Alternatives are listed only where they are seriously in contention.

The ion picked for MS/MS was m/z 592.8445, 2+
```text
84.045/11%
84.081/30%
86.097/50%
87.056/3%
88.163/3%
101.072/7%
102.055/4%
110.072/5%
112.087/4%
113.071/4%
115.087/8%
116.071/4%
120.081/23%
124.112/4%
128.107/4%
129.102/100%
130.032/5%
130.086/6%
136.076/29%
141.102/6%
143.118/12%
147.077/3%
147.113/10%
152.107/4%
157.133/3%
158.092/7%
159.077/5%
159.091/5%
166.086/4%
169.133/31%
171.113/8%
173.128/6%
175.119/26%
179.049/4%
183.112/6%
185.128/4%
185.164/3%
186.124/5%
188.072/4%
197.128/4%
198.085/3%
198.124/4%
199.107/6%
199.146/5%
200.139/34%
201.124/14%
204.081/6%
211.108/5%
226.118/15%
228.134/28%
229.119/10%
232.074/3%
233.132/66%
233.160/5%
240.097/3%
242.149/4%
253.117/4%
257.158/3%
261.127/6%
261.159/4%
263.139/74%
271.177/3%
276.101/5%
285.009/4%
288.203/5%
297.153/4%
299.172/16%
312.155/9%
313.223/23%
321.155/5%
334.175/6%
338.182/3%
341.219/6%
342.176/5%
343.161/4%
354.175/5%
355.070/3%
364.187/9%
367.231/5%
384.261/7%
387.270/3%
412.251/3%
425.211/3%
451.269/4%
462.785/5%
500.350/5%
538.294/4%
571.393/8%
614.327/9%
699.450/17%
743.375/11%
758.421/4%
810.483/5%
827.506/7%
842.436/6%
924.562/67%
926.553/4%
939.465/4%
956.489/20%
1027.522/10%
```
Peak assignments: y1+ +R (175.119) | y2+ +I (288.203) | y3+ +V (387.270) | y5+ +AL (571.393) | y6+ +Q (699.450) | y7+ +Q (827.506) | y8+ +P (924.562) | y8++ (462.785) | b2+ +M[Oxidation]I (261.127) | y1-NH3+ (158.092) | y2-NH3+ (271.177) | y7-NH3+ (810.483) | b2-CH4SO+ (197.128) | a2+ (233.132) | int(PQQ) (354.175) | int(PQQA) (425.211) | int(PQQAL) (538.294) | imm(Q-NH3) (84.045) | imm(L/I) (86.097) | imm(Q) (101.072) | imm(R-NH3) (112.087)
Ranked matches:
- M[Oxidation]IPQQALVIR, 0.99
Mods: oxidation on M1
Monoisotopic mass: 1183.6747 Da
Matched intensity: 29%
Backbone bonds with an ion: 7 of 9
Protein: Potassium-transporting ATPase alpha chain 2 (ATP12A, P54707)
Location: 179-188
Organism: Homo sapiens
Neutral mass: 1183.674 Da

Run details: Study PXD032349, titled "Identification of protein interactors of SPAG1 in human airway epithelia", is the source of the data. Sample: Homo sapiens. Protease for the digest: trypsin. The mass spectrometer used was Q Exactive HF, with HCD as the fragmentation method.